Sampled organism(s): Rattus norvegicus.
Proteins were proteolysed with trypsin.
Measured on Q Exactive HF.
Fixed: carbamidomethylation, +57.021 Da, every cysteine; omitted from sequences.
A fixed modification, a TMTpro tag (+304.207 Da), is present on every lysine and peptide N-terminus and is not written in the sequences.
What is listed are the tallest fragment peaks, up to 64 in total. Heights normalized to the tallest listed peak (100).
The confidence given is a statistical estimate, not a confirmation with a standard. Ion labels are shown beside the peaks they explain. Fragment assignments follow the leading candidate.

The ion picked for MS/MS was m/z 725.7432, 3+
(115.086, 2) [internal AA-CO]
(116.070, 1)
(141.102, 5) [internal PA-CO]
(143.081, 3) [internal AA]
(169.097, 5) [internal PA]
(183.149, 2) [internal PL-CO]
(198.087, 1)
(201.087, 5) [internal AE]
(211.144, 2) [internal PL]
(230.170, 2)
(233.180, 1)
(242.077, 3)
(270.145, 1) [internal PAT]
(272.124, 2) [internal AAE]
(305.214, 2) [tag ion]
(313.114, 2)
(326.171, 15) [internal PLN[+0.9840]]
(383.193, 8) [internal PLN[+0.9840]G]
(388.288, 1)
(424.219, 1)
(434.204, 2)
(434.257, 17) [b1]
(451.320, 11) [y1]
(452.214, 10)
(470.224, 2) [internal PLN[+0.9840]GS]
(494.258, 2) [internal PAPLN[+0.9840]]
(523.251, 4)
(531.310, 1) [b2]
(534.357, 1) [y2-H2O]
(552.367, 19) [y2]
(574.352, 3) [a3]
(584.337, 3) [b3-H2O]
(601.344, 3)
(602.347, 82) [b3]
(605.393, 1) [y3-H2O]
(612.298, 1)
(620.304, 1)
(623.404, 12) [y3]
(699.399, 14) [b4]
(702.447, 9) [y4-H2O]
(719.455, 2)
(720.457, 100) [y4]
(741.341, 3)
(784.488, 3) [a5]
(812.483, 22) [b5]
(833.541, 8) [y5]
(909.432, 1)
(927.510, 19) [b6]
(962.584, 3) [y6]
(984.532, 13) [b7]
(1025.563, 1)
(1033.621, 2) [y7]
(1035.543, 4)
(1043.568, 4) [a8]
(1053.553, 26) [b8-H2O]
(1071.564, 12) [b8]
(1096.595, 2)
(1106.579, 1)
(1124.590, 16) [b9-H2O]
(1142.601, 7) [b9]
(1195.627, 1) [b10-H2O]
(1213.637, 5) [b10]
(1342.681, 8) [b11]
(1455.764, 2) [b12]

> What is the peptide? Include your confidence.
EPAPLN[+0.9840]GSAAELPATK
How sure: 99%
Also possible: none